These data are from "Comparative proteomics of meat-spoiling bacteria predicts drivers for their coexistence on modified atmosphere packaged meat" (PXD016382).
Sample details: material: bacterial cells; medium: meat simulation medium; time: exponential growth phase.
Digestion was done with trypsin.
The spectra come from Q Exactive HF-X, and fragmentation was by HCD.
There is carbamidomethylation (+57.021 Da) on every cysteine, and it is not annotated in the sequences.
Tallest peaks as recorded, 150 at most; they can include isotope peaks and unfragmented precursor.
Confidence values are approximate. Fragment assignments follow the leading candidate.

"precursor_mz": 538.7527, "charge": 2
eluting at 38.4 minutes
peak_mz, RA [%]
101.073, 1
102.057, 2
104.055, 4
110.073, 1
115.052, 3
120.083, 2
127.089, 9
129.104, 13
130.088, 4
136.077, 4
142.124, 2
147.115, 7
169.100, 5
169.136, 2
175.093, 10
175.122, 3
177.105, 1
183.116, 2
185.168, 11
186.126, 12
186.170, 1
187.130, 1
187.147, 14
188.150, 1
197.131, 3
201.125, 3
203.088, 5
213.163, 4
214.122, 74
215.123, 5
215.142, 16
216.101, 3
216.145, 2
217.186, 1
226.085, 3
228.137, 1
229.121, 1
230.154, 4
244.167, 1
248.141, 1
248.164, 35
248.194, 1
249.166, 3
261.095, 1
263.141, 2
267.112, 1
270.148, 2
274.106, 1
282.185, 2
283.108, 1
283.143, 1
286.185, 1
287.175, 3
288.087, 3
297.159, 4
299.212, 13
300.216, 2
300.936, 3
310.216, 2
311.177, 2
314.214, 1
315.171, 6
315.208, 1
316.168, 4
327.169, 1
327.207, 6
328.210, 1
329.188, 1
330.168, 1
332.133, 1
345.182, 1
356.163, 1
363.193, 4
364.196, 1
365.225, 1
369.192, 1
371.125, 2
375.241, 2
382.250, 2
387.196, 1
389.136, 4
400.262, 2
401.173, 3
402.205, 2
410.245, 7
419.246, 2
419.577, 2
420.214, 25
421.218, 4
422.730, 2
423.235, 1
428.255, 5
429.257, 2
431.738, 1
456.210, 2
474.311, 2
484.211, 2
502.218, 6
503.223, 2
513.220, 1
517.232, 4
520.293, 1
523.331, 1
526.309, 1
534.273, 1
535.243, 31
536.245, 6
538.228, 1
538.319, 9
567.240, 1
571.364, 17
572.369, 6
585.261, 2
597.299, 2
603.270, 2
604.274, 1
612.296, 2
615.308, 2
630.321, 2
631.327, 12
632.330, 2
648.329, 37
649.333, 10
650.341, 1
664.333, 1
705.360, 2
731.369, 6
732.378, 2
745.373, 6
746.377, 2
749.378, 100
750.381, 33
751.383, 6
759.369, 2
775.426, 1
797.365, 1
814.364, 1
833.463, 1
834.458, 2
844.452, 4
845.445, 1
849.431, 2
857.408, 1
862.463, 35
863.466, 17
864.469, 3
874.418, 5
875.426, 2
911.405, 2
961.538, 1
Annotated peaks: y2 +PF (263.14) | y3 +R (419.25) | y4 +D (534.27) | y5 +P (631.33) | y5(2+) (316.17) | y6 +N (745.37) | y7 +E (874.42) | b2 +AM (203.09) | b3 +E (332.13) | b7 (814.36) | b8(2+) +P (456.21) | a2 (175.09) | imm. E (102.06) | imm. M (104.06) | imm. F (120.08) | y5+i (632.33) | y6+i (746.38) | y7+i (875.43)
Leading candidate: AMENPDRPF
Assignment confidence: low, 60%
Measured neutral mass: 1075.491 Da